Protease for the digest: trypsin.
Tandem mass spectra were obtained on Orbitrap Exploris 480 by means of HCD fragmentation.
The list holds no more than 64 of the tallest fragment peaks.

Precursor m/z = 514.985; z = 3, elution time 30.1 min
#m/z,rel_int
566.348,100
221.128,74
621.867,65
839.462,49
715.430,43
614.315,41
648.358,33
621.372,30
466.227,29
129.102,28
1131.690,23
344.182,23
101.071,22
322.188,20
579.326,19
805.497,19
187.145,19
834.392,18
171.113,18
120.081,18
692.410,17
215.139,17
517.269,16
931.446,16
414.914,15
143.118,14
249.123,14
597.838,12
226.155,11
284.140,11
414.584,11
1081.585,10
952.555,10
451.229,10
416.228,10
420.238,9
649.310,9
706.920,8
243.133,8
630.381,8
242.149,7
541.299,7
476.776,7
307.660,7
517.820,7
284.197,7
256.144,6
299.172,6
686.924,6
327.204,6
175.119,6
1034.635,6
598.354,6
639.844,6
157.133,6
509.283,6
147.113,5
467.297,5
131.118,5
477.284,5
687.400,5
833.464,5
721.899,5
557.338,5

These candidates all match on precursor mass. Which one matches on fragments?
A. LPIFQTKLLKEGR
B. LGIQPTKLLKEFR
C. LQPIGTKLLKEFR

B, LGIQPTKLLKEFR.

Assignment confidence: 0.99
Ion assignments: Q immonium at 101.071, F immonium at 120.081, a(2) at 143.118, b(2) at 171.113, y(1) at 175.119, int IQ at 242.149, b(3) at 284.197, int GIQ at 299.172, y(2) at 322.188, int PTK at 327.204, y(3) at 451.229, y(7)^2 at 467.297, y(8)^2 at 517.820, y(9)-H2O^2 at 557.338, y(9)^2 at 566.348, y(4) at 579.326, y(10)-H2O^2 at 621.372, y(10)-NH3^2 at 621.867, y(10)^2 at 630.381, y(11)^2 at 686.924, y(5) at 692.410, y(12)-NH3^2 at 706.920, y(12)^2 at 715.430, y(6) at 805.497, y(8) at 1034.635, y(9) at 1131.690